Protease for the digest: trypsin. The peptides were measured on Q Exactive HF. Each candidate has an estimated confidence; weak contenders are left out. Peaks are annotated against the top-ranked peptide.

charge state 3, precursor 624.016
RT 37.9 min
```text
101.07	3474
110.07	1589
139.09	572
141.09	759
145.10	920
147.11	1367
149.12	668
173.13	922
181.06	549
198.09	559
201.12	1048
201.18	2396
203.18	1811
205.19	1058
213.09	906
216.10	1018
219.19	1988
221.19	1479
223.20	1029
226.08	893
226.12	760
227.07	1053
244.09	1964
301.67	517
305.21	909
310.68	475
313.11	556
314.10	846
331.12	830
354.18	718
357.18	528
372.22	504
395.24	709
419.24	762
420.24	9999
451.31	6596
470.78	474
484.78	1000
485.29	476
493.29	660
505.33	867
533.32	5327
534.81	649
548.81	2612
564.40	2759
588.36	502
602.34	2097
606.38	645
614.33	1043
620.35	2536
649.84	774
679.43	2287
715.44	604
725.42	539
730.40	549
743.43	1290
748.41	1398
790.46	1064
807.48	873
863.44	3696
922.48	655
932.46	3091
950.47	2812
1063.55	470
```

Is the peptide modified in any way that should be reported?
Yes, specifically an iTRAQ 8-plex tag on the N-terminus and an iTRAQ 8-plex tag on K11.

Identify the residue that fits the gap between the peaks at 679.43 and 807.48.
Between the peaks lies a gap of 128.05, matching glutamine (Q), for which the residue mass is 128.06.

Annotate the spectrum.
y1 = 451.31; y2 = 564.40; y3 = 679.43; y4 = 807.48; b1 = 420.24; b2 = 533.32; b3 = 620.35; b4 = 748.41; b5 = 863.44; b6 = 950.47; b7 = 1063.55; y4-NH3 = 790.46; y4-H2O²⁺ = 395.24; b3-H2O = 602.34; b4-H2O = 730.40; b6-H2O = 932.46; a2 = 505.33; a6 = 922.48; int(IS-CO) = 173.13; int(SQ-H2O) = 198.09; int(IS) = 201.12; int(SQ) = 216.10; int(QD) = 244.09; int(SQD-H2O) = 313.11; int(SQD) = 331.12; int(LQD) = 357.18; imm(Q) = 101.07; tag ion = 305.21

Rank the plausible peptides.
{"(+304.21)-DISQDSLQDIK(+304.21)": "99%"}

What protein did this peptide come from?
RBR-type E3 ubiquitin transferase (A0A8C2PII3), residues 512 to 522; the same sequence is also encoded elsewhere (other genes: 1).